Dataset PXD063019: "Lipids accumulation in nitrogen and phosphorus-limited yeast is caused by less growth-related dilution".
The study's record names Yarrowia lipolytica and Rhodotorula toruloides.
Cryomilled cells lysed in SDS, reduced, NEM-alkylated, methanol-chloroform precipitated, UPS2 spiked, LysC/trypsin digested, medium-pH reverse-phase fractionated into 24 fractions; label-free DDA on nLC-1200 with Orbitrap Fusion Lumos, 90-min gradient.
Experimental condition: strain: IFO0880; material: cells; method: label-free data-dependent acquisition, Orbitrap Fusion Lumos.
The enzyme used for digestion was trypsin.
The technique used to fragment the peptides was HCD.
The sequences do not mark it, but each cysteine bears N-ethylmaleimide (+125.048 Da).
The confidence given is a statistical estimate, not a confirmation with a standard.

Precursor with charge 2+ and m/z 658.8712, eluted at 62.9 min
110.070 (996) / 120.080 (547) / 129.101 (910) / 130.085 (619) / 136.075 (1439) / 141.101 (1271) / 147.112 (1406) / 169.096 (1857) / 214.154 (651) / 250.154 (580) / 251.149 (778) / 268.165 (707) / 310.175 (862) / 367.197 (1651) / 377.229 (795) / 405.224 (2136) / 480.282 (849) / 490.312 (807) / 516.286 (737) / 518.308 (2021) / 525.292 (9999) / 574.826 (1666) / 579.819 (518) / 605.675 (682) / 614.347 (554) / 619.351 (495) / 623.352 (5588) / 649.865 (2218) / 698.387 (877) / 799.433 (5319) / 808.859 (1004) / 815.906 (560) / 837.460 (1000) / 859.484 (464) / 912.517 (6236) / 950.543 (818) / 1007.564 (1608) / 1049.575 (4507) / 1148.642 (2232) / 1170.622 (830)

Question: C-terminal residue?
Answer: Lysine, written K.

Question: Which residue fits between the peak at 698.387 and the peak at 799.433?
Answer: The gap is 101.046, which matches threonine (T), residue mass 101.048.

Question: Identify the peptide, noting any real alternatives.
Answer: APVHLTAFLGYK (very high, 99%)

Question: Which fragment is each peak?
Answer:
m/z 110.070: immonium H
m/z 120.080: immonium F
m/z 129.101: y1-H2O+
m/z 130.085: y1-NH3+
m/z 136.075: immonium Y
m/z 141.101: a2+
m/z 147.112: y1+
m/z 169.096: b2+
m/z 250.154: b3-H2O+
m/z 251.149: HL internal
m/z 268.165: b3+
m/z 310.175: y2+
m/z 367.197: y3+
m/z 377.229: a4+
m/z 405.224: b4+
m/z 480.282: y4+
m/z 490.312: a5+
m/z 516.286: y9-H2O++
m/z 518.308: b5+
m/z 525.292: y9++
m/z 574.826: y10++
m/z 614.347: y11-H2O++
m/z 619.351: b6+
m/z 623.352: y11++
m/z 649.865: precursor-H2O++
m/z 698.387: y6+
m/z 799.433: y7+
m/z 837.460: b8+
m/z 912.517: y8+
m/z 950.543: b9+
m/z 1007.564: b10+
m/z 1049.575: y9+
m/z 1148.642: y10+
m/z 1170.622: b11+